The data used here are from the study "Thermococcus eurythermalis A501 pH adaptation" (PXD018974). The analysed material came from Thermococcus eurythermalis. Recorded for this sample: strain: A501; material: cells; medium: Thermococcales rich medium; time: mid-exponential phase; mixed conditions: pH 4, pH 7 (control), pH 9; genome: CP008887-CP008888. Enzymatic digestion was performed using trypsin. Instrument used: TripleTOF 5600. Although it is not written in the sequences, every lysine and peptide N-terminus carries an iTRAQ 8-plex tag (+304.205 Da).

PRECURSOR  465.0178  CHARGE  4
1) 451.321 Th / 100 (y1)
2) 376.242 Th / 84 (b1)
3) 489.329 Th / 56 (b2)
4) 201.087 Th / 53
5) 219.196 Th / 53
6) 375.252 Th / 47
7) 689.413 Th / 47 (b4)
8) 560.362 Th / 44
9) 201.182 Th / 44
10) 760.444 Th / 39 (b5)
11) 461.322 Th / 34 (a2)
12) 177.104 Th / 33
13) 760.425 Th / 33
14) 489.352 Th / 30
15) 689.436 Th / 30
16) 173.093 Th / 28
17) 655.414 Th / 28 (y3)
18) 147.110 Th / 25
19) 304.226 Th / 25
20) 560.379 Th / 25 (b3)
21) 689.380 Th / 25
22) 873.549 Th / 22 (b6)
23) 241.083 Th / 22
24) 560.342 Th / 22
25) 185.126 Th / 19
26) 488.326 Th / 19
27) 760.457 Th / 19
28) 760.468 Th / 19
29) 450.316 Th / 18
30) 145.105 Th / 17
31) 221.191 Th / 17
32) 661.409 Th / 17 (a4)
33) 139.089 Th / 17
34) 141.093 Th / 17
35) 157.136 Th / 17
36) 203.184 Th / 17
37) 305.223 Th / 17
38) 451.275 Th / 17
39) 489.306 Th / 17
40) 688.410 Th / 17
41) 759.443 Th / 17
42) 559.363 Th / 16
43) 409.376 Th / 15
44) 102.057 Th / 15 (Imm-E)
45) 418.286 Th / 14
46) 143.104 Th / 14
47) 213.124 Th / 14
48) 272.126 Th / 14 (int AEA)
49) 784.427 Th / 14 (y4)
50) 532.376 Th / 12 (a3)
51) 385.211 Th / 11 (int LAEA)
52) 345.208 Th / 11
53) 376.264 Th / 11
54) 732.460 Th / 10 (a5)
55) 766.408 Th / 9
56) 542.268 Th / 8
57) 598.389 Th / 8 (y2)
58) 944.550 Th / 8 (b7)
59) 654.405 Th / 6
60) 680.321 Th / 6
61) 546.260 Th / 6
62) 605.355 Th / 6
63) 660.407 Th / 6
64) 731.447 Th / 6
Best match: ALAEALAEEGFK, probability 99%
Modifications: only the fixed ones; Elemental formula: C70[13C]14H137N19[15N]2O25; Error: -4.5 ppm; Intensity explained: 37%; Source protein: Serine hydroxymethyltransferase (glyA, A0A097QVG6); Residues: 294-305; Taxon: Thermococcus eurythermalis; Neutral mass: 1856.042 Da